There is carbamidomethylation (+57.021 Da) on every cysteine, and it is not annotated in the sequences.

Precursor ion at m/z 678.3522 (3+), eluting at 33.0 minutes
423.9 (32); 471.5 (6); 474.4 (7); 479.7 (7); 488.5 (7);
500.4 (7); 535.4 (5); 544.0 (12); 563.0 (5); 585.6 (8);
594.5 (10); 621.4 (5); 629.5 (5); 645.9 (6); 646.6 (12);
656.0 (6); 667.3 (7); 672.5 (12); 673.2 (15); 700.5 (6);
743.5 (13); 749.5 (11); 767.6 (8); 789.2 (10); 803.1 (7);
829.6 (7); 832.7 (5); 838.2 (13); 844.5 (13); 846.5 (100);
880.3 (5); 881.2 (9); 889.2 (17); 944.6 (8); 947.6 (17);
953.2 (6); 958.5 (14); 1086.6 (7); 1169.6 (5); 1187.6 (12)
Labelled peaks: y8 2+ at 423.9 | b10 2+ at 479.7 | b5 at 500.4 | b11 2+ at 544.0 | b12 2+ at 594.5 | y5 at 621.4 | y12 2+ at 645.9 | precursor-H2O 3+ at 672.5 | b8 at 743.5 | y7 at 749.5 | y15 2+ at 767.6 | y16 2+ at 803.1 | b9 or b17 2+ at 844.5 | y8 at 846.5 | y18 2+ at 889.2 | y9 at 947.6 | y19 2+ at 953.2 | b10 at 958.5 | b11 at 1086.6 | b12-H2O at 1169.6 | b12 at 1187.6
Sequences that fit:
1) KQTAAGGETNQTPGAFKQAK | confident, 99%
Modified residues: none; Explained intensity: 69%; Cleavages seen: 10 of 19; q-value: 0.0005; Protein: Microtubule-associated protein (MAP2, A0A6J0SJ26); Organism: Pogona vitticeps; Observed mass: 2032.035 Da

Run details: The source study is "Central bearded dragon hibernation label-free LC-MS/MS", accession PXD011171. Sample: Pogona vitticeps. Proteins were cut into peptides with trypsin. Instrument | Orbitrap Fusion Lumos. Fragment m/z values are accurate only to about 0.5.